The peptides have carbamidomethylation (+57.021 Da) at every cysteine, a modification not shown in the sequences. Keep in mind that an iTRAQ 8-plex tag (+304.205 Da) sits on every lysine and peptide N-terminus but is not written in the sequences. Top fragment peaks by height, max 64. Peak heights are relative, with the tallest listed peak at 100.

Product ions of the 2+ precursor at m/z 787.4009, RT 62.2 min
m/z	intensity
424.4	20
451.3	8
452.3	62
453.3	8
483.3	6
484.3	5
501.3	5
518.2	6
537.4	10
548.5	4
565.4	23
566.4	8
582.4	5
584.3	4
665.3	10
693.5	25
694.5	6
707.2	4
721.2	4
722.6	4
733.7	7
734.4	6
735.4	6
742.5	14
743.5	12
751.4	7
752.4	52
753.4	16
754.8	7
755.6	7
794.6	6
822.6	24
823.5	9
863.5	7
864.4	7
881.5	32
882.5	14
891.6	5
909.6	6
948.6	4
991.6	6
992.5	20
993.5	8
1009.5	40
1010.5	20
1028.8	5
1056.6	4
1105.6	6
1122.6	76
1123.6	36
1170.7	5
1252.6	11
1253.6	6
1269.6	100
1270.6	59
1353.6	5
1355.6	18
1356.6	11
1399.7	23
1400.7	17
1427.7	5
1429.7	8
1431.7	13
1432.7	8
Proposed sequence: FLQESFNNDR
Chance of being right: 0.99
Mods: only the fixed ones | Precursor mass error: +2.1 ppm | Observed mass: 1572.787 Da | Residues the ladder does not order: N8-D9
Matched peaks: 424.4 (a1) | 452.3 (b1) | 453.3 (b1 isotope) | 501.3 (y4-NH3) | 518.2 (y4) | 537.4 (a2) | 565.4 (b2) | 566.4 (b2 isotope) | 665.3 (y5) | 693.5 (b3) | 694.5 (b3 isotope) | 752.4 (y6) | 753.4 (y6 isotope) | 794.6 (a4) | 822.6 (b4) | 823.5 (b4 isotope) | 863.5 (y7-H2O) | 881.5 (y7) | 882.5 (y7 isotope) | 891.6 (b5-H2O) | 909.6 (b5) | 991.6 (y8-H2O) | 992.5 (y8-NH3) | 993.5 (y8-NH3 isotope) | 1009.5 (y8) | 1010.5 (y8 isotope) | 1056.6 (b6) | 1105.6 (y9-NH3) | 1122.6 (y9) | 1123.6 (y9 isotope) | 1170.7 (b7) | 1399.7 (b9) | 1400.7 (b9 isotope)

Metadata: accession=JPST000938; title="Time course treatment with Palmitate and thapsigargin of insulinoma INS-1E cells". In terms of species, the sample is from Rattus rattus. The sample: material: INS-1E insulinoma cells; strain: INS-1E. The protein sample was treated with trypsin for digestion. Mass spectrometer LTQ Orbitrap Velos, fragmentation CID. Fragments were measured at unit resolution, so match them within 0.5 m/z.